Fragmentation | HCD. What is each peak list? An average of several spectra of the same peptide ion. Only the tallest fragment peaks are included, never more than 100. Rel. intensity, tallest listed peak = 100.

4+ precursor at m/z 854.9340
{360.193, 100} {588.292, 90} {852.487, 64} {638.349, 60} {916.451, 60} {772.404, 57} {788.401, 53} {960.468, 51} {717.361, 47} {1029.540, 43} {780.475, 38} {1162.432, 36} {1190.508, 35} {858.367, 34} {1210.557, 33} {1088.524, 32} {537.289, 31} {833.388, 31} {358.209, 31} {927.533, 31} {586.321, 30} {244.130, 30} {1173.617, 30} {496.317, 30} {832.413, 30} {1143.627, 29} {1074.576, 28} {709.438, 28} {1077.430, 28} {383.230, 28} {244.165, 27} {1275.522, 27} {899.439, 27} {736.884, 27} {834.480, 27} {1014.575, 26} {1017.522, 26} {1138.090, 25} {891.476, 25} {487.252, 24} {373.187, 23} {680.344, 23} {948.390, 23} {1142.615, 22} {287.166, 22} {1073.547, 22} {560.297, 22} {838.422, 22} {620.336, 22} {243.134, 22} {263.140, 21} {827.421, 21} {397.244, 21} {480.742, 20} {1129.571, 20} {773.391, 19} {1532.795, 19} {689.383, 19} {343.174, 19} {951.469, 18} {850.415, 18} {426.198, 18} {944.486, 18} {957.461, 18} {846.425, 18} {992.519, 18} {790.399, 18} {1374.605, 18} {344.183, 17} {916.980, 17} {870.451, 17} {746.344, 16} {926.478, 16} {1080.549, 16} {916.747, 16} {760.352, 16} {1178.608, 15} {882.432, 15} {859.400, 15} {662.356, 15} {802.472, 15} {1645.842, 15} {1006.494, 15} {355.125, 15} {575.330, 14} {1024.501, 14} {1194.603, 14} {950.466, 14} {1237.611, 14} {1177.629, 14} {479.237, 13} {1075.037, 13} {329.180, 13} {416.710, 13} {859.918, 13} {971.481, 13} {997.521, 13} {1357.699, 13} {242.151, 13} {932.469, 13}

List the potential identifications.
Q(pyro)KEDLYKELNLADSSLSEEVLIQAMVENPK
Confidence: high, 99%

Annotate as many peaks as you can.
244.130 y4(2+), 244.165 y2, 358.209 y3, 487.252 y4, 586.321 y5, 717.361 y6, 760.352 b6, 788.401 y7, 870.451 b7-18, 899.439 y8-17, 916.451 y8, 944.486 b25(3+), 950.466 b17-18(2+), 1029.540 y9, 1088.524 b19(2+), 1142.615 y10, 1143.627 y10+i, 1194.603 b21(2+), 1357.699 b11

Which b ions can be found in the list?
b6, b11, b19, b21 and b25.

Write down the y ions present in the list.
y2, y3, y4, y5, y6, y7, y8, y9 and y10.

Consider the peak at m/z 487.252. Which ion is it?
The annotation at m/z 487.252 is y4, which stands for the last 4 residues (ENPK), charge 1+.